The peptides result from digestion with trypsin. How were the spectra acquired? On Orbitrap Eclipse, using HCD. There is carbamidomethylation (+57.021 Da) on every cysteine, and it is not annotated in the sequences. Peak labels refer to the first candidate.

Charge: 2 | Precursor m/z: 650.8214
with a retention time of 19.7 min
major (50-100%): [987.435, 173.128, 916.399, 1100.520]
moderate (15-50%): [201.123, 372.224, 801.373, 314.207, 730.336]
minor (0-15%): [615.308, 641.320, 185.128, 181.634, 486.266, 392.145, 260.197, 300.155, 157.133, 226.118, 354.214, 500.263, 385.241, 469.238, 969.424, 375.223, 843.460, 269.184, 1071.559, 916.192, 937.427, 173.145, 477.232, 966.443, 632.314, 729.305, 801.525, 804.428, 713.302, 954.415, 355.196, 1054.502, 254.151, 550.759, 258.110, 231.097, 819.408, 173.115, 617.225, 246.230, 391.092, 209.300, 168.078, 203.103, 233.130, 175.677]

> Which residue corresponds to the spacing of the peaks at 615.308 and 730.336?
The spacing of 115.028 matches aspartate (D), whose residue mass is 115.027.

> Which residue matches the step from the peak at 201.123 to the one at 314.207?
Observed difference: 113.084. Matching residue: leucine or isoleucine (L/I). Residue mass: 113.084.

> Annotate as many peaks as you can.
157.13 -> int(IA-CO) | 173.13 -> a2 | 185.13 -> int(IA) | 201.12 -> b2 | 226.12 -> int(PQ) | 258.11 -> int(ADA) | 300.16 -> int(IAD) | 314.21 -> b3 | 354.21 -> y3-H2O | 355.20 -> y3-NH3 | 372.22 -> y3 | 385.24 -> b4 | 469.24 -> y4-NH3 | 486.27 -> y4 | 550.76 -> y10^2+ | 615.31 -> y5 | 713.30 -> y6-NH3 | 730.34 -> y6 | 801.37 -> y7 | 916.40 -> y8 | 969.42 -> y9-H2O | 987.44 -> y9 | 1100.52 -> y10

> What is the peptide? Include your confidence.
SIIADADENPQK
Assignment confidence: 0.99
Not ruled out: none

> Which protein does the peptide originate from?
Dehydrodolichyl diphosphate synthase complex subunit NUS1 (NUS1, Q12063), residues 60 to 71.

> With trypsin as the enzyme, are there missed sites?
Zero.

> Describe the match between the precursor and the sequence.
Expected m/z 650.8226; deviation -1.9 ppm.